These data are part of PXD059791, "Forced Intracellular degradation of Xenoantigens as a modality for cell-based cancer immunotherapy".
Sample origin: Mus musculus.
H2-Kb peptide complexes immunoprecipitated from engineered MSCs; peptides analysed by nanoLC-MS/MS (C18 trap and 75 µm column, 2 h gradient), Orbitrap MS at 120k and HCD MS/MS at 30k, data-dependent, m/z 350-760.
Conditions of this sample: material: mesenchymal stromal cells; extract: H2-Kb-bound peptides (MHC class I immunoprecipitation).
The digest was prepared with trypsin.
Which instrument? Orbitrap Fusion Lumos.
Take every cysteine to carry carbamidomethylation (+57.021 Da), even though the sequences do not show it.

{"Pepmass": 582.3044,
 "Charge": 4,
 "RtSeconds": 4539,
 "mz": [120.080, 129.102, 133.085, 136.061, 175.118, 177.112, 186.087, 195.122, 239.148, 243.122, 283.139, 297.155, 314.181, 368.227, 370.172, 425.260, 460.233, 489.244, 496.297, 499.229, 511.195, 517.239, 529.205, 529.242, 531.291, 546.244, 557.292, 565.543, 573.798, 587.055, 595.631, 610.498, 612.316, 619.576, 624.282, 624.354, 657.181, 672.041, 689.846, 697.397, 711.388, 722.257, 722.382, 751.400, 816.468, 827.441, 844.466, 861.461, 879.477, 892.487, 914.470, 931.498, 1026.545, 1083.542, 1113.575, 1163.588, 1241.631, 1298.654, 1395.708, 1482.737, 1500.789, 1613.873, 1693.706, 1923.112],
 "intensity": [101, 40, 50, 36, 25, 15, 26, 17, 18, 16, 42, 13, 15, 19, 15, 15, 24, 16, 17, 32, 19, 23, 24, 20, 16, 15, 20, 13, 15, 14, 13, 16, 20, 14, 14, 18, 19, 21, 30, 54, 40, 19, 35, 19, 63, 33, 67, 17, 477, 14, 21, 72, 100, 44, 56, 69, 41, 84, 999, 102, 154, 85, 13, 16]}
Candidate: ANKVGLNFSPGQSFPASQAHLR (confident, 99%)
Molecular formula: C103H160N32O30
Monoisotopic mass: 2325.1978 Da
Error: -4.0 ppm
Intensity explained: 73%
Backbone bonds with an ion: 15 of 21
Specificity: one end was not made by the enzyme
Identified fragments: y1 175.118 | y3 425.260 | y4 496.297 | y5 624.354 | y6 711.388 | y8 879.477 | y9 1026.545 | y10 1113.575 | y10^2 557.292 | y11 1241.631 | y12 1298.654 | y13 1395.708 | y14 1482.737 | b2 186.087 | b3 314.181 | b7 697.397 | b8 844.466 | b9 931.498 | y8-H2O 861.461 | y11-H2O^2 612.316 | y13-NH3^2 689.846 | b3-NH3 297.155 | b8-NH3 827.441 | b9-NH3 914.470 | a8 816.468 | int PGQ 283.139 | int SPGQ 370.172 | int PGQSF 517.239 | imm. F 120.080